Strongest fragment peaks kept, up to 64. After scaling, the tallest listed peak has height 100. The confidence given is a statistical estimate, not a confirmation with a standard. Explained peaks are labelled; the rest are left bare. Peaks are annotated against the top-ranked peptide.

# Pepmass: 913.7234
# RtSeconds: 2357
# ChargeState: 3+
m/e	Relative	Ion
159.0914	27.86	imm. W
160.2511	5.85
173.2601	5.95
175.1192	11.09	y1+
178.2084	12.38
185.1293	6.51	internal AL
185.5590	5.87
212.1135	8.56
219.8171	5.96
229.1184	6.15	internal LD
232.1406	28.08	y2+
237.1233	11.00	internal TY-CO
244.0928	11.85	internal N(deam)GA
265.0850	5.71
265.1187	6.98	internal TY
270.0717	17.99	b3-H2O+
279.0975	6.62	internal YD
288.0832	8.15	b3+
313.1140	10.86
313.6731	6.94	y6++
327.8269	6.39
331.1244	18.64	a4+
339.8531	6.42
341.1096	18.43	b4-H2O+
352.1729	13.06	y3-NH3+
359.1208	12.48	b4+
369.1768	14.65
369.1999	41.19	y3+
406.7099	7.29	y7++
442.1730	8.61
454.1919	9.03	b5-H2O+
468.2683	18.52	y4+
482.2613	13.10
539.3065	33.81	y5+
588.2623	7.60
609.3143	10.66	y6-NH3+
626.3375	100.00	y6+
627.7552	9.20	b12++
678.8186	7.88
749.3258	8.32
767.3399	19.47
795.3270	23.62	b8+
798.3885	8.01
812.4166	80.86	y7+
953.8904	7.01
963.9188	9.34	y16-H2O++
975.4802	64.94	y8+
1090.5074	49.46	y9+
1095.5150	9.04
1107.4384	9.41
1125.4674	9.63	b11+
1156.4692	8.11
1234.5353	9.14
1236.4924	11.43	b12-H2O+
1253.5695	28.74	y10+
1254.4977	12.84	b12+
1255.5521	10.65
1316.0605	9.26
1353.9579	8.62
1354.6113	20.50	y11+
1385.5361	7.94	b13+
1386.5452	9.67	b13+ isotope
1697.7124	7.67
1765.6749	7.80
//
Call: DN(deam)GALDAHW(ox)GAEMTYDYWSAVHGR
How sure: confident, 98%
Mods: deamidation on N2 and oxidation on W9
Share of listed intensity explained: 76%
Protein: Peptidase family M4, thermolysin (Fjoh_0886, A5FLJ5)
Organism: Flavobacterium johnsoniae
Observed mass: 2738.148 Da
Residues whose order the peaks leave open: D1-G3, L5-H8, W9-A11

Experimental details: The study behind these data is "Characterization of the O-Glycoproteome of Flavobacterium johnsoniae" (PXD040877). The specimen is from Flavobacterium johnsoniae UW101. Sample details: strain: UW101; extract: SDS-PAGE gel bands, trypsin digest. Proteins were subjected to digestion with trypsin. Instrument for these spectra: Orbitrap Fusion Lumos.